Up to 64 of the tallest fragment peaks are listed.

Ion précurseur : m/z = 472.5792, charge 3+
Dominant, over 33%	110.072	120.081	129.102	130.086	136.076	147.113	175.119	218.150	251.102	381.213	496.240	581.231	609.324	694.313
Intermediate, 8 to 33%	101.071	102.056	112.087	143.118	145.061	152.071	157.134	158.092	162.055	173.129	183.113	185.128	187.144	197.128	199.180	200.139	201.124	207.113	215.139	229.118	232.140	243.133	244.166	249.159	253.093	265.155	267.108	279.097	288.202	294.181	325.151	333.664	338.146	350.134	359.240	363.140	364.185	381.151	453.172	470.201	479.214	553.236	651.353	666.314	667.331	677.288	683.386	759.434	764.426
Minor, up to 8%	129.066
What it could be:
- AEHDQLLLN[+0.9840]YAK (99%)
Modifications: deamidation on N9; Calculated monoisotopic mass: 1414.7092 Da; Bonds covered: 9 of 11; Organism: Homo sapiens
Ion assignments: {"101.071": "imm(Q)", "102.056": "imm(E)", "110.072": "imm(H)", "129.102": "y1-18", "130.086": "y1-17", "136.076": "imm(Y)", "147.113": "y1", "200.139": "y2-18", "201.124": "y2-17", "218.150": "y2", "229.118": "internal LN[+0.9840]", "251.102": "internal N[+0.9840]Y-28", "253.093": "internal HD", "267.108": "internal EH", "279.097": "internal N[+0.9840]Y", "338.146": "b3", "350.134": "internal N[+0.9840]YA", "364.185": "y3-17", "381.151": "internal HDQ", "381.213": "y3", "453.172": "b4", "479.214": "y4-17", "496.240": "y4", "553.236": "a5", "581.231": "b5", "609.324": "y5", "677.288": "b6-17", "694.313": "b6"}

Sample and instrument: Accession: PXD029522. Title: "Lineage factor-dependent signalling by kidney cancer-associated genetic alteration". Taxonomy: Homo sapiens. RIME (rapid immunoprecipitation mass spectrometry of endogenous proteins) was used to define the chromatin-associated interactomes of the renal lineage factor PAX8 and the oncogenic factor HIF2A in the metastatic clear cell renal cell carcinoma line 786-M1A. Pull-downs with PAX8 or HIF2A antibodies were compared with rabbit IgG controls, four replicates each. Experimental condition: material: cells; health: clear cell renal cell carcinoma; treatment: anti-HIF2A pull-down. The proteins underwent trypsin digestion. Mass spectrometer Q Exactive, fragmentation HCD.